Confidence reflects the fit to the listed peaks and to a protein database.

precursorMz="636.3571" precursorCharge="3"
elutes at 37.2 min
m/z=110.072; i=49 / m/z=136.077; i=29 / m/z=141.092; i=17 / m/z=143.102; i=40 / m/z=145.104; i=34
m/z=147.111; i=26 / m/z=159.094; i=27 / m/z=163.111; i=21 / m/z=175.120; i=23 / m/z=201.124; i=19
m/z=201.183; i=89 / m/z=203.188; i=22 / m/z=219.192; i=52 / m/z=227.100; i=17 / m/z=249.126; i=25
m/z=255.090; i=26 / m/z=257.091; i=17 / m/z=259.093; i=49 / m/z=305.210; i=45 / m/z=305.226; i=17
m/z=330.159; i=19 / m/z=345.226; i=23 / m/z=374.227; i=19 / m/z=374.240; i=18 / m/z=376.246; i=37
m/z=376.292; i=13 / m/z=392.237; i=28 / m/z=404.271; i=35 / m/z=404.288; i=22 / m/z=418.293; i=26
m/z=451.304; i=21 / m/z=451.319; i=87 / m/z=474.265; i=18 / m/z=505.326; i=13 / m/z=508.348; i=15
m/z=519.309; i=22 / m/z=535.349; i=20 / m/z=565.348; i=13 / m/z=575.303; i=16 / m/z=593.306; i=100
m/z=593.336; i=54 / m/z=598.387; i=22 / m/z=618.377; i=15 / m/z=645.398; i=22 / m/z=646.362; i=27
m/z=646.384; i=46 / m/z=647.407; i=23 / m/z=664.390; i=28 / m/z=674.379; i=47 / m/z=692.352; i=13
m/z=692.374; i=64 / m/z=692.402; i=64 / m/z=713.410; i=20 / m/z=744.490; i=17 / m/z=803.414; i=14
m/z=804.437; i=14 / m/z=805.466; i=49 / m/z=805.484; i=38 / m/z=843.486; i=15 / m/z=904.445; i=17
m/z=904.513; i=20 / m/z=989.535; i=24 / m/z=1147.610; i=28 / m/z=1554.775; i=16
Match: (+304.21)-SSNVLIFEDFK(+304.21)
How sure: near certain
Modifications: an iTRAQ 8-plex tag on the N-terminus and an iTRAQ 8-plex tag on K11 | Monoisotopic mass: 1906.0661 Da | Share of listed intensity explained: 23% | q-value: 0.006 | Residues the ladder does not order: S2-V4, F7-E8
Fragment assignments:
451.319 y1+
692.402 b4+
805.466 b5+
674.379 b4-H2O+
305.210 cleaved tag
664.390 a4+
392.237 b1+
989.535 y5+
598.387 y2+
713.410 y3+
575.303 b3-H2O+

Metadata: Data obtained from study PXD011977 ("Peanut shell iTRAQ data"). Organism of origin: Arachis hypogaea. Recorded for this sample: run type: fraction series; material: shell; extract: high-pH reversed-phase peptide fraction; itraq channels: mixed treatment conditions. The peptides result from digestion with trypsin. Spectra were acquired on TripleTOF 5600.